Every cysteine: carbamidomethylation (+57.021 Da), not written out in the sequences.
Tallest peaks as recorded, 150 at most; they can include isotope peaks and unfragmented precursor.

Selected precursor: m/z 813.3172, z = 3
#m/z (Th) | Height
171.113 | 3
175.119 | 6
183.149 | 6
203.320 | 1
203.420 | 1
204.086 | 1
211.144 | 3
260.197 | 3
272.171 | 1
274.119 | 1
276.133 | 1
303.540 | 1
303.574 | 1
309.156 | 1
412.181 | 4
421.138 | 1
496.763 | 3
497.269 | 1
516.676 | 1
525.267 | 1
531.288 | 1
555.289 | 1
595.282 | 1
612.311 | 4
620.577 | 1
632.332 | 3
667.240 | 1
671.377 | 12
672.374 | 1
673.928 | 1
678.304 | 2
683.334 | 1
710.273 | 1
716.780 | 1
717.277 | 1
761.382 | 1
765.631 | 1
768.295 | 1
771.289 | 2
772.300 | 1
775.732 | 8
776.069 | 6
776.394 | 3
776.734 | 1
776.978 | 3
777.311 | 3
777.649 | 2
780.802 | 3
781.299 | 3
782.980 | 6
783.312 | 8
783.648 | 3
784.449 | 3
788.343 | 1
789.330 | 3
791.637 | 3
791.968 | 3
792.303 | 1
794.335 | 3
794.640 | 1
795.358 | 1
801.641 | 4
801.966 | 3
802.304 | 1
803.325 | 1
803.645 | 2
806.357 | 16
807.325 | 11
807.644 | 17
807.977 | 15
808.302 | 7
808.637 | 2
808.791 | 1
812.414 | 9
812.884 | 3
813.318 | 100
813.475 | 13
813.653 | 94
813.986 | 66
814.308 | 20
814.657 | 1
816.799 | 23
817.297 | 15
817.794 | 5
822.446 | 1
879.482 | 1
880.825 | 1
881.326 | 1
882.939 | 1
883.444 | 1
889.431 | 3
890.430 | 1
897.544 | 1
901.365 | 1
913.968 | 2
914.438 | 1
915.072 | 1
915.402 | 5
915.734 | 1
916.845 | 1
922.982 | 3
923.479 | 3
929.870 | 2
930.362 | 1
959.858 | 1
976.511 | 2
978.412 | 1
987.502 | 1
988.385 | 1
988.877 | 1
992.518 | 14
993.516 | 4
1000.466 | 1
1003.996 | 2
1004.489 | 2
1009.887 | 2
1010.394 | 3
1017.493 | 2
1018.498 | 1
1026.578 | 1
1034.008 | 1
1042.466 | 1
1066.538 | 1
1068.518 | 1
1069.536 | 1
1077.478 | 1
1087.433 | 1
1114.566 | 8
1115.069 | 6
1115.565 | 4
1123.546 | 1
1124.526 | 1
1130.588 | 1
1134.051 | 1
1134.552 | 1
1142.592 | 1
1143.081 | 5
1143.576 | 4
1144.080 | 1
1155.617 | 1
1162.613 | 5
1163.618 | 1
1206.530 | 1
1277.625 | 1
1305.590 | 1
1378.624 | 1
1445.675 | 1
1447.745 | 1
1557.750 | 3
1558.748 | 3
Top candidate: no peptide assigned
Precursor neutral mass: 2436.930 Da

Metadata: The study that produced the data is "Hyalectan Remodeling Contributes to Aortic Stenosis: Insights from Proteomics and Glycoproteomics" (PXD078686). The sample comes from Homo sapiens. Recorded for this sample: material: aortic valve leaflet; extract: 4 M guanidine hydrochloride extract (core matrisome), deglycosylated. Proteolysis: trypsin. The mass spectrometer used was Q Exactive HF, with HCD as the fragmentation method.